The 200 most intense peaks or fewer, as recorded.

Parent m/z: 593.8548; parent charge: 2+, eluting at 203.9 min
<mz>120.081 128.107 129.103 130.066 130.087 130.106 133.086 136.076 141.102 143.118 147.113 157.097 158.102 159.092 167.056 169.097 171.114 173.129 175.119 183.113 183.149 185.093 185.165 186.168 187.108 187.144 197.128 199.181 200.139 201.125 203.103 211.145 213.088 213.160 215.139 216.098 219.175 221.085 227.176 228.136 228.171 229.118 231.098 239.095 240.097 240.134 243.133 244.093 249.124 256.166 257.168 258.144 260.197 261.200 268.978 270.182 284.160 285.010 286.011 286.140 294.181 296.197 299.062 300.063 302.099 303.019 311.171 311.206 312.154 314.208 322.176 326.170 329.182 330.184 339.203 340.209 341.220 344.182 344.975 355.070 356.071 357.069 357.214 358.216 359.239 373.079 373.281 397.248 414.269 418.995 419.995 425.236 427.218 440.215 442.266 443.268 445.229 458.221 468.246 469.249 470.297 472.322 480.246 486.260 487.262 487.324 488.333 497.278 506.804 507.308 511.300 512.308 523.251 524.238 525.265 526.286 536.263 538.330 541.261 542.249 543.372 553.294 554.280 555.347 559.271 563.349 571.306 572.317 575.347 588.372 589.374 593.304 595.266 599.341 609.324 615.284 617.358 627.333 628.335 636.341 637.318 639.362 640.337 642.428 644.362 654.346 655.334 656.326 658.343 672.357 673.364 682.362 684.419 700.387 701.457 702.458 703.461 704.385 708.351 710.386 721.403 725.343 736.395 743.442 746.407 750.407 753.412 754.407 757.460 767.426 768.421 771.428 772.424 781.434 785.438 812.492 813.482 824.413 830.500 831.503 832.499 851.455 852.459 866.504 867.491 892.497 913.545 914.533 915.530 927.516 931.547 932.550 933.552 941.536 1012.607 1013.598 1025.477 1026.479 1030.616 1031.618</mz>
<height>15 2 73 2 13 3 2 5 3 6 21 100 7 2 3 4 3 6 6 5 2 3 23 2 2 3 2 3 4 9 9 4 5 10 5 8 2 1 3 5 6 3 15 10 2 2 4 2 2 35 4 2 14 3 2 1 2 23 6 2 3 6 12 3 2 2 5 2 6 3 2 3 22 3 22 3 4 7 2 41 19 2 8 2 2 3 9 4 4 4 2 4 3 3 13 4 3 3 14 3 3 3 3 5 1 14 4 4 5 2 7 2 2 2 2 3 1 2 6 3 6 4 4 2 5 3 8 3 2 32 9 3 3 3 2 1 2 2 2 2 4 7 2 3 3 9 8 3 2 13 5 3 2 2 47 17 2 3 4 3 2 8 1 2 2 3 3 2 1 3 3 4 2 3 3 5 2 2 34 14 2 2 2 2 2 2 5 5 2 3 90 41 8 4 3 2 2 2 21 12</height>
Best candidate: (carb)-LVTELTNLIK 99%
Mods: carbamylation on the N-terminus; Precursor error: -1.6 ppm; Matched intensity: 62%; Bonds covered: 9 of 9
Peak identities: 129.103 is a1 | 130.087 is y1-NH3 | 130.106 is a1 isotope | 147.113 is y1 | 157.097 is b1 | 158.102 is b1 isotope | 173.129 is int VT-CO | 183.113 is int VT-H2O | 187.144 is int LT-CO | 197.128 is int LT-H2O | 199.181 is int LI-CO | 200.139 is int NL-CO | 201.125 is int VT | 203.103 is int TE-CO | 213.088 is int TE-H2O | 215.139 is int LT | 216.098 is int TN | 227.176 is int LI | 228.136 is int NL | 228.171 is a2 | 231.098 is int TE | 243.133 is int EL | 256.166 is b2 | 257.168 is b2 isotope | 260.197 is y2 | 261.200 is y2 isotope | 311.171 is int LTN-H2O | 326.170 is int TEL-H2O | 329.182 is int LTN | 330.184 is int LTN isotope | 339.203 is b3-H2O | 340.209 is b3-H2O isotope | 341.220 is int NLI | 344.182 is int TEL | 357.214 is b3 | 358.216 is b3 isotope | 373.281 is y3 | 442.266 is int LTNL | 443.268 is int LTNL isotope | 445.229 is int TELT | 468.246 is b4-H2O | 469.249 is b4-H2O isotope | 470.297 is y4-NH3 | 486.260 is b4 | 487.262 is b4 isotope | 487.324 is y4 | 506.804 is y9-H2O(2+) | 507.308 is y9-H2O(2+) isotope | 588.372 is y5 | 589.374 is y5 isotope | 599.341 is b5 | 700.387 is b6 | 701.457 is y6 | 702.458 is y6 isotope | 703.461 is y6 2nd isotope | 812.492 is y7-H2O | 830.500 is y7 | 831.503 is y7 isotope | 832.499 is y7 2nd isotope | 913.545 is y8-H2O | 927.516 is b8 | 931.547 is y8 | 932.550 is y8 isotope | 933.552 is y8 2nd isotope | 1012.607 is y9-H2O | 1013.598 is y9-NH3 | 1030.616 is y9 | 1031.618 is y9 isotope

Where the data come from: Species of origin: Homo sapiens. Sample conditions: run type: fraction series; strain: HEK293; material: cells; dose: 250 µg peptide; fraction: 02. Proteins were cut into peptides with trypsin. The technique used to fragment the peptides was HCD.